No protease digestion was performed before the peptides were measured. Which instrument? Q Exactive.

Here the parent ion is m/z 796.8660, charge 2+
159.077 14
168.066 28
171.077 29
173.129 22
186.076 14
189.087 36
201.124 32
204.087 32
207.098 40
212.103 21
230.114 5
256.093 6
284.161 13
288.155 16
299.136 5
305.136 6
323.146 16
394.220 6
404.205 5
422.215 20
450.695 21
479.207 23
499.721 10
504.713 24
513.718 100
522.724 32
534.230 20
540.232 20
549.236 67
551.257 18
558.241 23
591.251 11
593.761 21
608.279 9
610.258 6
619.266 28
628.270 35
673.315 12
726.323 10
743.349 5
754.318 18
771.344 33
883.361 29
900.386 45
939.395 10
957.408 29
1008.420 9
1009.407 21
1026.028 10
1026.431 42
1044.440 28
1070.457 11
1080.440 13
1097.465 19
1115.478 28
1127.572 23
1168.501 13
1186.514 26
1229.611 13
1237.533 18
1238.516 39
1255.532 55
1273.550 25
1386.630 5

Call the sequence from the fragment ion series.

The precursor at m/z 796.8660 with charge 2+ has a neutral mass of 1591.717 Da.

With a proton (1.007) as the starting point, the b ladder from the N-terminus reads:
b? 323.146: +322.139 = a stretch of undetermined residues
b? 422.215: +99.069 = V
b? 551.257: +129.042 = E
b? 608.279: +57.022 = G
b? 771.344: +163.065 = Y
b? 900.386: +129.042 = E
b? 957.408: +57.022 = G
b? 1044.440: +87.032 = S
b? 1115.478: +71.038 = A
b? 1186.514: +71.036 = A
b? 1273.550: +87.036 = S
b? 1386.630: +113.080 = L/I
What remains between the final b ion and the whole peptide (MH+, less water)? 188.08 = tentatively S + T, order unknown

So far the sequence reads [322.139]VEGYEGSAASL[188.08], with masses in place of the unread parts. I and L are not distinguished.

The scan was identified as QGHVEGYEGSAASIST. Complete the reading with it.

- QGH: calculated 322.139, observed 322.139
- ST: calculated 188.080, observed 188.08
Total: 1591.711 Da calculated, 1591.717 Da from the precursor.

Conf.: near certain
Fragment ions:
159.077	internal SA
173.129	internal SI-CO
189.087	y2-H2O
201.124	internal SI
207.098	y2
212.103	internal SAA-H2O
230.114	internal SAA
288.155	internal SIS
305.136	b3-H2O
323.146	b3
394.220	a4
404.205	b4-H2O
422.215	b4
450.695	b8++
479.207	b9++
513.718	b10-H2O++
522.724	b10++
534.230	b5-NH3
549.236	b11-H2O++
551.257	b5
558.241	b11++
591.251	b6-NH3
593.761	b12++
608.279	b6
628.270	b13-H2O++
743.349	a7
754.318	b7-NH3
771.344	b7
883.361	b8-NH3
900.386	b8
939.395	b9-H2O
957.408	b9
1026.431	b10-H2O
1044.440	b10
1097.465	b11-H2O
1115.478	b11
1168.501	b12-H2O
1186.514	b12
1255.532	b13-H2O
1273.550	b13
1386.630	b14